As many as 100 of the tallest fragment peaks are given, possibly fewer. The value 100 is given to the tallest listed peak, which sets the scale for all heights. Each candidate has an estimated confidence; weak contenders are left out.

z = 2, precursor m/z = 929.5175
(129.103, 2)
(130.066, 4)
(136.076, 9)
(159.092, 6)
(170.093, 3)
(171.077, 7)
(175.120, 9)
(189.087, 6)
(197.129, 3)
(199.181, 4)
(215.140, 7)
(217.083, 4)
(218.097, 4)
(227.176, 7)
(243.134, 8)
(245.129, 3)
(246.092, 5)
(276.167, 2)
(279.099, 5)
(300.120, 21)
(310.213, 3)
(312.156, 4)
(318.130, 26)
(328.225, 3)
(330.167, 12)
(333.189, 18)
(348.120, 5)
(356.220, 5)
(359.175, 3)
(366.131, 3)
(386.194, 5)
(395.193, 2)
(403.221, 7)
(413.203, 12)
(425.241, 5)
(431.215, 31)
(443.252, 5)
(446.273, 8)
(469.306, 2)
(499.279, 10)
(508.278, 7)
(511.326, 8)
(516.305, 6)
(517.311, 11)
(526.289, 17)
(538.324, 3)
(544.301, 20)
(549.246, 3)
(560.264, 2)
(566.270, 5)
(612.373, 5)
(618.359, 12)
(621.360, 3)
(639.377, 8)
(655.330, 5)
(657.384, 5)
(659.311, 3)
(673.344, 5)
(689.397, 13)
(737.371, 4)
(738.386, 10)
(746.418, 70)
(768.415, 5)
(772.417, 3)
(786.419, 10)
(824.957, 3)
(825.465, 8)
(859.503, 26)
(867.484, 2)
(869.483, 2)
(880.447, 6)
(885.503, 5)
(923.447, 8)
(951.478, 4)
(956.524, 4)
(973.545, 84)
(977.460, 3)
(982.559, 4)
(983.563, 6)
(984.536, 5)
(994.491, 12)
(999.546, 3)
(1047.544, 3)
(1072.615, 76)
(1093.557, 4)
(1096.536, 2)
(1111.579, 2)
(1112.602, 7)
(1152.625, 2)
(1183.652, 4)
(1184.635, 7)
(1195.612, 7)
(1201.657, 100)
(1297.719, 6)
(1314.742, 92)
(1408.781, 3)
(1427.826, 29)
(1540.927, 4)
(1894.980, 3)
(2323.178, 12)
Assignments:
- y1+, 175.12
- y2+, 276.17
- y3+, 333.19
- y4+, 446.27
- y5+, 517.31
- y6+, 618.36
- y7+, 689.40
- y8+, 746.42
- y9+, 859.50
- y10+, 973.55
- y11+, 1072.62
- y12+, 1201.66
- y13+, 1314.74
- y14+, 1427.83
- b2+, 189.09
- b3+, 318.13
- b4+, 431.22
- b5+, 544.30
- b6+, 657.38
- b8+, 885.50
- b9+, 999.55
- y10-NH3+, 956.52
- y12-H2O+, 1183.65
- y12-NH3+, 1184.64
- y13-NH3+, 1297.72
- b2-H2O+, 171.08
- b3-H2O+, 300.12
- b4-H2O+, 413.20
- b5-H2O+, 526.29
- b6-H2O+, 639.38
- b7-H2O+, 768.42
- b8-H2O+, 867.48
- b11-NH3+, 1152.63
- a4+, 403.22
- a5+, 516.31
- int LL-CO, 199.18
- int EL-CO, 215.14
- int SE, 217.08
- int LL, 227.18
- int EL, 243.13
- int SEL-H2O, 312.16
- int SEL, 330.17
- int ELL, 356.22
- int SELL, 443.25
- int ELLL, 469.31
Assignment: TSELLLEVNLGATAIGTR (secure)
Mods: none | Formula: C80H140N22O28 | Theoretical neutral mass: 1857.0207 Da | Error: -0.2 ppm | Backbone bonds with an ion: 16 of 17

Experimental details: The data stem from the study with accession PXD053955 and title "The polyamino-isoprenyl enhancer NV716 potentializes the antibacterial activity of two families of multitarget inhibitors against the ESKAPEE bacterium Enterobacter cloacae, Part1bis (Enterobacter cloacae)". Sample: Enterobacter cloacae. The sample: strain: ATCC 23355; material: cell lysate; extract: streptavidin enrichment of click-labelled proteins. The proteins had been digested by trypsin. The instrument was Q Exactive Plus. Where isotope peaks gave a fragment's charge, it was converted to its singly charged m/z.